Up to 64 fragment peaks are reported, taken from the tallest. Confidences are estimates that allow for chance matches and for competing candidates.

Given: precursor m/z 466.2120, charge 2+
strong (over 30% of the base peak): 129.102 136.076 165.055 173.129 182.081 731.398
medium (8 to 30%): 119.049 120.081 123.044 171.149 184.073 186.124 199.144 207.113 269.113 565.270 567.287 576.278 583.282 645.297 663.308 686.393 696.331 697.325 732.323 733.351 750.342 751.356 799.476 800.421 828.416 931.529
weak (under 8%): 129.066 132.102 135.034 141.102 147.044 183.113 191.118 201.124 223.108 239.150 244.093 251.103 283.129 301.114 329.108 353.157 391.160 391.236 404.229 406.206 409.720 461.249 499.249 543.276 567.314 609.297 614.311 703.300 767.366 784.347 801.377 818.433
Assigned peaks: 182.081: y1 +Y | 269.113: y2 +S | 186.124: b2 +GK | 404.229: b4 +AF | 461.249: b5 +G | 576.278: b6 +D | 663.308: b7 +S | 750.342: b8 +S | 251.103: y2-18 | 239.150: b3-18 | 645.297: b7-18 | 391.160: internal AFGD | 120.081: immonium F | 136.076: immonium Y
Best hit: GKAFGDSSY, 0.98
PTMs: none
Formula: C41H58N10O15
Calculated mass: 930.4083 Da
Precursor mass error: +1.2 ppm
Intensity explained: 35%
Bond coverage: 6 of 8
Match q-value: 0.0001
Protein match: Zinc finger protein 768 (ZNF768, Q9H5H4)
Taxon: Homo sapiens
Residues the ladder does not order: G1-K2, A3-F4

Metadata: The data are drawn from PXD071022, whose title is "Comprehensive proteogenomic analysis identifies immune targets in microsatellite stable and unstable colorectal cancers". organism=Homo sapiens. No protease was added before measurement. Note that the instrument was Orbitrap Ascend.